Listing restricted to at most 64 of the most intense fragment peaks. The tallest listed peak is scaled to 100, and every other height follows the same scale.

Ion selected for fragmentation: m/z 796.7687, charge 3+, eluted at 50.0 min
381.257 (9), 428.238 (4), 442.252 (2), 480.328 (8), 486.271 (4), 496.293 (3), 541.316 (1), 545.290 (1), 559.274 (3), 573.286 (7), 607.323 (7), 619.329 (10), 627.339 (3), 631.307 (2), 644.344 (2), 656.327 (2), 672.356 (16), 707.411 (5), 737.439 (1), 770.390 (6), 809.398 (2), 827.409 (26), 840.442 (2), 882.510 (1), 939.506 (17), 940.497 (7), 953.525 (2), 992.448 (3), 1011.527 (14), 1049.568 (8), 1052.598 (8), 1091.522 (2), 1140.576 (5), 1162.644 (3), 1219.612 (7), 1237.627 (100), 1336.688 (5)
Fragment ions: a5+ at 545.29, b5+ at 573.29, y5+ at 607.32, int(PEALGY) at 631.31, b6+ at 672.36, y6+ at 770.39, y7+ at 827.41, b9+ at 939.51, y8+ at 940.50, y9+ at 1011.53, b10+ at 1052.60, y10+ at 1140.58, y11-H2O+ at 1219.61, y11+ at 1237.63, y12+ at 1336.69
Hits:
  WAMLAVPGILVPEALGYGNW[Trp->Kynurenin]VK, probability 85%
Mass error: +5.5 ppm | Intensity explained: 74% | Backbone bonds with an ion: 11 of 21 | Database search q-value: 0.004 | Observed mass: 2387.284 Da | Order not fixed by the main ion series: W1-A5, P7-I9, G18-K22

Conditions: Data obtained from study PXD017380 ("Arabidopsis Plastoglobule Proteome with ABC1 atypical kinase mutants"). Organism(s): Arabidopsis thaliana. Thylakoids pelleted from leaf homogenate; plastoglobules released by sonication and floated on sucrose, lyophilized; SDS-PAGE, lanes cut into 7 or 9 slices, in-gel trypsin digestion; label-free nano-LC-MS/MS on Q Exactive. Protein digestion was performed with trypsin. Recorded on Q Exactive.